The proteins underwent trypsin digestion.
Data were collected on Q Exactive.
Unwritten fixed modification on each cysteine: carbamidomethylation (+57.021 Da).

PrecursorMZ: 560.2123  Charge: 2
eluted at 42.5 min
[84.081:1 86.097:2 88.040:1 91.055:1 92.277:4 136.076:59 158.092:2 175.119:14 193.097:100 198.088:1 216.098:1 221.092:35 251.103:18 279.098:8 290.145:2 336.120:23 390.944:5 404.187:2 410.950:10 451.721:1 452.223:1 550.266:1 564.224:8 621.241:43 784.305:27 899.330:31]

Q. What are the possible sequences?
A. GYDYGCNDR
Conf.: very strong, 99%

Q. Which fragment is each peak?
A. immonium D 88.04; immonium Y 136.08; y1-17 158.09; y1 175.12; a2 193.10; b2 221.09; int(YD-28) 251.10; int(YD) 279.10; y2 290.15; b3 336.12; y3 404.19; y4 564.22; y5 621.24; y6 784.31; y7 899.33